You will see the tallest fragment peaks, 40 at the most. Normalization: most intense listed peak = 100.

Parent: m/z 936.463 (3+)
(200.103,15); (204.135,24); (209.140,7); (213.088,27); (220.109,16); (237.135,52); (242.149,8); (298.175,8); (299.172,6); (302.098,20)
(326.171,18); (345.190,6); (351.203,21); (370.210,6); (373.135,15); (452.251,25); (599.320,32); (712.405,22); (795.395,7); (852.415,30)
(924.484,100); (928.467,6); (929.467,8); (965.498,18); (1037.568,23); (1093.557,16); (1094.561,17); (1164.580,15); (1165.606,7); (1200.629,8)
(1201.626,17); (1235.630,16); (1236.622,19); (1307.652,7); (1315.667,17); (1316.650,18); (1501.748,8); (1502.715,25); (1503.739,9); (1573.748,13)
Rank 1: VHPAGFWGLQAAAGEDYLPDIFTFGK, probability 0.99
Formula: C134H187N31O36
Monoisotopic mass: 2806.3755 Da
Bond coverage: 15 of 25
Order taken from the database: V1-H2, P3-W7, A13-E15, P19-D20, G25-K26
Annotation:
int QA: 200.103
y2: 204.135
a2: 209.140
int PD: 213.088
b2: 237.135
int LQ: 242.149
int GLQ: 299.172
int GED: 302.098
int LPD: 326.171
y3: 351.203
int GLQA: 370.210
int AGED: 373.135
y4: 452.251
y5: 599.320
y6: 712.405
b7: 795.395
b8: 852.415
y8: 924.484
b9: 965.498
y9: 1037.568
b10: 1093.557
b10 isotope: 1094.561
y10: 1200.629
b12: 1235.630
y11: 1315.667

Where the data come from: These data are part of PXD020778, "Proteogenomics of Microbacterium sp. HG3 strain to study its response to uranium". Sample species: Microbacterium sp. Experimental condition: strain: HG3. Protease for the digest: trypsin. Which instrument? Q Exactive HF.